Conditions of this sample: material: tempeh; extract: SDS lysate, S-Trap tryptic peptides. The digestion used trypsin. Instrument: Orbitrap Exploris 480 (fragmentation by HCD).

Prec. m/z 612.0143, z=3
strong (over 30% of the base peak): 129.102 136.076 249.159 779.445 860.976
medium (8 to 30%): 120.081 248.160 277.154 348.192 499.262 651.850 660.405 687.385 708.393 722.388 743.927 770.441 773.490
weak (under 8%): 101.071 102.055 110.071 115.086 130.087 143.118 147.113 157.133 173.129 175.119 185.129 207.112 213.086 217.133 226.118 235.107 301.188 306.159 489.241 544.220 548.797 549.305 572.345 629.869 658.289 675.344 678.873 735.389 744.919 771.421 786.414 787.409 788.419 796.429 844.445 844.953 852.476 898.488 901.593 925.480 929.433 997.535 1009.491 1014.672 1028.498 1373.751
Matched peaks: y1 +K (147.113); y2 +T (248.160); y6 (660.405); y7 +L (773.490); y9 +LK (1014.672); y11(2+) +DE (629.869); y12 +D (1373.751); y12(2+) (687.385); y13(2+) +L (743.927); y14(2+) +A (779.445); y15(2+) +Y (860.976); b2 +LY (277.154); b3 +A (348.192); y1-H2O (129.102); y1-NH3 (130.087); y12-NH3(2+) (678.873); y14-H2O(2+) (770.441); a2 (249.159); internal AL-CO (157.133); internal AL (185.129); internal YA-CO (207.112); internal YA (235.107); imm E (102.055); imm Y (136.076)
Best candidate: LYALDDELKLGNKLTK
Assignment confidence: secure
Other contenders: n/a
Formula: C83H140N20O26
Monoisotopic mass: 1833.0248 Da
Mass error: -2.0 ppm
Share of listed intensity explained: 67%
Cleavages seen: 10 of 15
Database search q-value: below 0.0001
Residues the ladder does not order: D6-E7, L8-K9, G11-L14